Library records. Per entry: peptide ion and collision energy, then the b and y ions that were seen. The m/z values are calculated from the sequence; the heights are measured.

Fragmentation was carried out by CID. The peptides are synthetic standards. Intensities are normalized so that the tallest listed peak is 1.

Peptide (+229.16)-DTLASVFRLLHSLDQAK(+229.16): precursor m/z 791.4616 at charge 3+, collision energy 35
* 345.197 0.070 [b1]
* 376.276 0.160 [y1]
* 402.245 0.030 [y5^2]
* 446.245 0.040 [b2]
* 447.313 0.090 [y2]
* 514.290 0.060 [y7^2]
* 559.329 0.090 [b3]
* 560.322 0.120 [b8^2]
* 570.832 0.010 [y8^2]
* 575.371 0.500 [y3]
* 616.864 0.050 [b9^2]
* 627.374 0.030 [y9^2]
* 630.366 0.070 [b4]
* 673.406 0.110 [b10^2]
* 690.398 0.120 [y4]
* 705.425 0.050 [y10^2]
* 717.398 0.090 [b5]
* 741.935 0.240 [b11^2]
* 778.959 0.050 [y11^2]
* 785.451 0.060 [b12^2]
* 803.482 0.040 [y5]
* 816.466 0.040 [b6]
* 828.493 0.040 [y12^2]
* 841.993 0.060 [b13^2]
* 872.009 0.060 [y13^2]
* 890.514 0.210 [y6]
* 899.507 1.000 [b14^2]
* 907.528 0.050 [y14^2]
* 963.535 0.160 [b7]
* 999.055 0.120 [b16^2]
* 1014.594 0.210 [y16^2]
* 1027.573 0.080 [y7]
* 1119.636 0.010 [b8]
* 1140.657 0.030 [y8]
* 1232.720 0.010 [b9]
* 1253.741 0.040 [y9]
* 1345.804 0.020 [b10]
* 1482.863 0.010 [b11]

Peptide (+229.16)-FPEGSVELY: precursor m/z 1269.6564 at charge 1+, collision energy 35
* 377.239 0.080 [b1]
* 603.334 0.180 [b3]
* 660.355 0.060 [b4]
* 667.330 0.010 [y6]
* 747.387 0.250 [b5]
* 846.456 0.290 [b6]
* 893.425 0.430 [y8]
* 975.498 1.000 [b7]
* 1088.583 0.890 [b8]

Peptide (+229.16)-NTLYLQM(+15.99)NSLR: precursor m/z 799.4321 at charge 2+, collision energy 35
* 445.261 0.500 [b2]
* 558.345 1.000 [b3]
* 721.408 1.000 [b4]
* 834.492 1.000 [b5]
* 962.551 1.000 [b6]
* 1040.519 0.500 [y8]

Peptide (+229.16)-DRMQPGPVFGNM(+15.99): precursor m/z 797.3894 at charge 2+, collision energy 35
* 345.197 0.471 [b1]
* 457.739 0.118 [b6^2]
* 484.186 0.235 [y4]
* 501.298 0.118 [b2]
* 506.266 0.177 [b7^2]
* 555.800 0.706 [b8^2]
* 629.334 0.647 [b9^2]
* 632.339 0.177 [b3]
* 657.845 0.294 [b10^2]
* 680.307 0.177 [y6]
* 834.381 1.000 [y8]
* 857.450 0.118 [b5]
* 914.472 0.412 [b6]
* 1093.480 0.177 [y10]
* 1110.593 0.706 [b8]
* 1249.582 0.294 [y11]
* 1257.661 0.294 [b9]
* 1314.683 0.118 [b10]
* 1428.726 0.059 [b11]

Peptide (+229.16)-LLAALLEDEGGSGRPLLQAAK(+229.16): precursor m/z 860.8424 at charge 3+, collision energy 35
* 343.254 0.190 [b1]
* 376.276 0.090 [y1]
* 447.313 0.060 [y2]
* 456.338 0.210 [b2]
* 485.318 0.020 [y7^2]
* 518.350 0.100 [y3]
* 527.375 0.260 [b3]
* 563.369 0.020 [y8^2]
* 591.880 0.040 [y9^2]
* 598.413 0.290 [b4]
* 635.396 0.030 [y10^2]
* 646.409 0.090 [y4]
* 663.906 0.030 [y11^2]
* 692.417 0.410 [y12^2]
* 711.497 0.320 [b5]
* 756.938 1.000 [y13^2]
* 759.493 0.080 [y5]
* 806.449 0.210 [b14^2]
* 814.452 0.380 [y14^2]
* 824.581 0.190 [b6]
* 878.973 0.110 [y15^2]
* 911.517 0.030 [b16^2]
* 935.515 0.240 [y16^2]
* 953.623 0.170 [b7]
* 968.059 0.020 [b17^2]
* 969.629 0.370 [y7]
* 992.057 0.170 [y17^2]
* 1027.576 0.240 [y18^2]
* 1032.089 0.080 [b18^2]
* 1063.094 0.300 [y19^2]
* 1067.607 0.080 [b19^2]
* 1068.650 0.500 [b8]
* 1103.126 0.060 [b20^2]
* 1119.636 0.690 [y20^2]
* 1197.693 0.140 [b9]
* 1254.714 0.030 [b10]
* 1269.784 0.020 [y10]
* 1311.736 0.020 [b11]
* 1383.827 0.020 [y12]
* 1398.768 0.020 [b12]
* 1455.789 0.010 [b13]
* 1512.870 0.030 [y13]
* 1611.890 0.020 [b14]

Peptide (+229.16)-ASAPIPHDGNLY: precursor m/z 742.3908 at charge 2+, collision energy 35
* 301.207 0.020 [b1]
* 388.239 0.020 [b2]
* 452.266 0.030 [b7^2]
* 459.276 0.080 [b3]
* 509.780 0.070 [b8^2]
* 538.290 0.040 [b9^2]
* 556.329 0.050 [b4]
* 581.257 0.060 [y5]
* 595.312 0.360 [b10^2]
* 651.854 0.820 [b11^2]
* 669.413 1.000 [b5]
* 718.315 0.030 [y6]
* 766.466 0.010 [b6]
* 815.368 0.640 [y7]
* 903.525 0.120 [b7]
* 1018.552 0.030 [b8]
* 1025.505 0.060 [y9]
* 1096.542 0.010 [y10]
* 1183.574 0.020 [y11]

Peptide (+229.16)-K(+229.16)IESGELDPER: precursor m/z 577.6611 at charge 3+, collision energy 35
* 175.119 0.030 [y1]
* 401.214 0.480 [y3]
* 415.281 0.040 [b3^2]
* 458.797 0.010 [b4^2]
* 551.829 0.060 [b6^2]
* 608.371 0.020 [b7^2]
* 629.325 0.010 [y5]
* 665.885 1.000 [b8^2]
* 778.932 0.070 [b10^2]

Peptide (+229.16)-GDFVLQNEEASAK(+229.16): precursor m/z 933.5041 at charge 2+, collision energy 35
* 287.192 0.048 [b1]
* 376.276 0.747 [y1]
* 402.219 1.000 [b2]
* 447.313 0.470 [y2]
* 489.259 0.024 [y7^2]
* 534.345 0.398 [y3]
* 549.287 0.663 [b3]
* 605.382 0.494 [y4]
* 648.355 0.988 [b4]
* 734.425 0.446 [y5]
* 761.440 0.675 [b5]
* 790.412 0.012 [y12^2]
* 863.467 0.265 [y6]
* 889.498 0.663 [b6]
* 977.510 0.626 [y7]
* 1003.541 0.265 [b7]
* 1105.569 0.446 [y8]
* 1132.584 0.398 [b8]
* 1218.653 0.868 [y9]
* 1261.626 0.434 [b9]
* 1317.721 0.205 [y10]
* 1332.663 0.325 [b10]
* 1419.695 0.181 [b11]
* 1464.790 0.687 [y11]
* 1490.732 0.385 [b12]
* 1579.817 0.048 [y12]

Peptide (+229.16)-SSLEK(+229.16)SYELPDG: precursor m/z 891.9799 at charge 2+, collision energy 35
* 288.119 0.030 [y3]
* 401.203 0.010 [y4]
* 404.234 0.010 [b2]
* 517.318 0.010 [b3]
* 545.829 0.040 [b6^2]
* 627.361 0.110 [b7^2]
* 646.361 0.040 [b4]
* 691.882 0.860 [b8^2]
* 693.309 0.140 [y6]
* 748.424 1.000 [b9^2]
* 796.950 0.040 [b10^2]
* 854.464 0.740 [b11^2]
* 1003.619 0.020 [b5]
* 1137.599 0.030 [y8]
* 1253.714 0.010 [b7]
* 1382.757 0.040 [b8]
* 1495.841 0.040 [b9]